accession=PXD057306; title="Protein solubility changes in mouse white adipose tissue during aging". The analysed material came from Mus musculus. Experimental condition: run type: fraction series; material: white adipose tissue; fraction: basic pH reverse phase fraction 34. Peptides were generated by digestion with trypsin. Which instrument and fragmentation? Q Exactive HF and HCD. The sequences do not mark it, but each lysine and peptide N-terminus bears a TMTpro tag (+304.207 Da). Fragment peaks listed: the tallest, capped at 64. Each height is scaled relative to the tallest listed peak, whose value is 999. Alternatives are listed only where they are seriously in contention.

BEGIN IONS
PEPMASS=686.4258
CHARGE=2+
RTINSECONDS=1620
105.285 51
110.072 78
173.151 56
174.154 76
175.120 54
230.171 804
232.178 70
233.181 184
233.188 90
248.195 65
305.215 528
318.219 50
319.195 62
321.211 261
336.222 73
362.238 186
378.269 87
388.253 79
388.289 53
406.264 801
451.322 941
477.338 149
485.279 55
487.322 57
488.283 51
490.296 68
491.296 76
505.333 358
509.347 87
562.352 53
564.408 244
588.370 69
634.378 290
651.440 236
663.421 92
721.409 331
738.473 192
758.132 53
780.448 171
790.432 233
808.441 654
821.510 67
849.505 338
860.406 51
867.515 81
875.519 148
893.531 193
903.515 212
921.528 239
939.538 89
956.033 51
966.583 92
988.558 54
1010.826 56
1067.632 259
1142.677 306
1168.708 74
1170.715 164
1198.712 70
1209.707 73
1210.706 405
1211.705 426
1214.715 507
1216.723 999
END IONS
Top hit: TVESSLK, probability 99%
Chemical formula: C48[13C]14H108N10[15N]4O19
Monoisotopic mass: 1370.8266 Da
Intensity explained: 49%
Precursor neutral mass: 1370.837 Da
Order not fixed by the main ion series: none
Annotated peaks:
mz,ion
451.322,y1
564.408,y2
651.440,y3
738.473,y4
867.515,y5
966.583,y6
406.264,b1
505.333,b2
634.378,b3
721.409,b4
808.441,b5
921.528,b6
849.505,y5-H2O
487.322,b2-H2O
790.432,b5-H2O
903.515,b6-H2O
378.269,a1
477.338,a2
780.448,a5
893.531,a6
305.215,intact tag